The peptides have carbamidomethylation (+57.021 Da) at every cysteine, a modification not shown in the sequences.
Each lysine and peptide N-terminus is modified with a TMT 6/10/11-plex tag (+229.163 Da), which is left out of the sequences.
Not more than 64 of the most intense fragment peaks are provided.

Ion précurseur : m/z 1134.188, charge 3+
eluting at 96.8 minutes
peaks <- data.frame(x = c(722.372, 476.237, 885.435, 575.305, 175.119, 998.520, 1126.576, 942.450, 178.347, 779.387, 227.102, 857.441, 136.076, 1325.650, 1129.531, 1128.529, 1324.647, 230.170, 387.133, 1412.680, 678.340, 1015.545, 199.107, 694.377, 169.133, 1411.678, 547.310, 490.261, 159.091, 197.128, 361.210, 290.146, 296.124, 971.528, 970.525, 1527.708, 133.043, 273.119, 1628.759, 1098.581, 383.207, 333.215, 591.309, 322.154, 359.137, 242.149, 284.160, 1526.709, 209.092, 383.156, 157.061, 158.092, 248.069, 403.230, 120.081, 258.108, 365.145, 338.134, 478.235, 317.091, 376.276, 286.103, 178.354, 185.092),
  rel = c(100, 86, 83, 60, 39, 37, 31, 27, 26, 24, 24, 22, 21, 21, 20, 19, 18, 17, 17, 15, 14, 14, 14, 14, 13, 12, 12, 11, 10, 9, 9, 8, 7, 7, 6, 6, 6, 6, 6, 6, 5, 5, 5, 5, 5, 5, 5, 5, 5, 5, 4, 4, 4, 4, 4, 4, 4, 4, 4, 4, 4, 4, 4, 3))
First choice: MDVFYLQPECSSSTDSPVWYTSTSLDR (high)
Calculated mass: 3399.5478 Da | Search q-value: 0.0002 | Measured neutral mass: 3399.542 Da
Assigned peaks:
* 120.081 = F immonium
* 133.043 = C(cam) immonium
* 136.076 = Y immonium
* 158.092 = y(1)-NH3
* 159.091 = W immonium
* 169.133 = int. PV-CO
* 175.119 = y(1)
* 185.092 = int. SP
* 197.128 = int. PV
* 199.107 = int. PE-CO
* 209.092 = int. PE-H2O
* 227.102 = int. PE
* 230.170 = whole tag
* 242.149 = int. LQ
* 248.069 = int. CS
* 273.119 = y(2)-NH3
* 284.160 = int. SPV
* 290.146 = y(2)
* 333.215 = a(1)
* 361.210 = b(1)
* 383.207 = int. PVW
* 387.133 = int. PEC
* 403.230 = y(3)
* 476.237 = b(2)
* 490.261 = y(4)
* 547.310 = a(3)
* 575.305 = b(3)
* 591.309 = y(5)
* 678.340 = y(6)
* 694.377 = a(4)
* 722.372 = b(4)
* 779.387 = y(7)
* 857.441 = a(5)
* 885.435 = b(5)
* 942.450 = y(8)
* 970.525 = a(6)
* 971.528 = a(6) M+1
* 998.520 = b(6)
* 1098.581 = a(7)
* 1126.576 = b(7)
* 1128.529 = y(9)
* 1129.531 = y(9) M+1
* 1324.647 = y(11)
* 1325.650 = y(11) M+1
* 1411.678 = y(12)
* 1412.680 = y(12) M+1
* 1526.709 = y(13)
* 1527.708 = y(13) M+1

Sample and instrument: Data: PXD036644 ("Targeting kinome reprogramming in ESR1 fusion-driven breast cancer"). Species listed for the study: Homo sapiens and Mus musculus. Sample details: material: patient-derived xenograft tumor; clinical group: ER-positive breast cancer; fraction: 05. The proteins were cleaved with trypsin. Spectra from LTQ Orbitrap, fragmentation method HCD.